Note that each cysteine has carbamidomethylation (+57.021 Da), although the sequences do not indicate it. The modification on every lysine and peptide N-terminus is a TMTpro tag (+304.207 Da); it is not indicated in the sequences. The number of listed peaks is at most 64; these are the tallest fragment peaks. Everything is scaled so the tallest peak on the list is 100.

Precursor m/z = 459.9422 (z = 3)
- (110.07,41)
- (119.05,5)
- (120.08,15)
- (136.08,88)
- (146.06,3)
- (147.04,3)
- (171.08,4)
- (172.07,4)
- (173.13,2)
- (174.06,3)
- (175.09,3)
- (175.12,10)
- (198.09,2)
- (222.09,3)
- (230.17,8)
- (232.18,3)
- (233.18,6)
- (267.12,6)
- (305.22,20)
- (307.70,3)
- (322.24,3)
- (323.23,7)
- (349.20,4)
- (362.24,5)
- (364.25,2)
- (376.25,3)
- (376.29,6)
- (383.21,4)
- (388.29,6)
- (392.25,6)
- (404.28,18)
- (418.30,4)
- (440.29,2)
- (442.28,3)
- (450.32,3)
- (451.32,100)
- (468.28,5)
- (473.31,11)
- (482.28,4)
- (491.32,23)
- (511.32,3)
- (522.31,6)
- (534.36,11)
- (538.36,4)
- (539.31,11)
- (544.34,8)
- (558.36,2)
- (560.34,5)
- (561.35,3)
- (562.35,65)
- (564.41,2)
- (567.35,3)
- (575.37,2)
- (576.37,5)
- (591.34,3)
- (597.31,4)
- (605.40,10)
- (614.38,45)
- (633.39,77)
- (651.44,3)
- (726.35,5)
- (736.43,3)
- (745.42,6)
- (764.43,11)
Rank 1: VSAAMYK
How sure: 0.98
Elemental formula: C50[13C]14H106N10[15N]4O16S | Calculated mass: 1376.7983 Da | Protein's organism: Homo sapiens | Observed mass: 1376.805 Da | Order not shown by the fragments: none
Marked peaks:
y1: 451.32
Y immonium: 136.08
b4: 633.39
b3: 562.35
y2: 614.38
b2: 491.32
whole tag: 305.22
b1: 404.28
b2-H2O: 473.31
a3: 534.36
b5: 764.43
a4: 605.40
b3-H2O: 544.34
a1: 376.29
y3: 745.42
a5: 736.43
y2++: 307.70

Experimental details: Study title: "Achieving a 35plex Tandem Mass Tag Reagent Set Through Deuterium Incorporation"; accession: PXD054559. Derived from Homo sapiens. Experimental condition: material: cells. Enzymatic digestion was performed using trypsin. How were the ions fragmented? By HCD.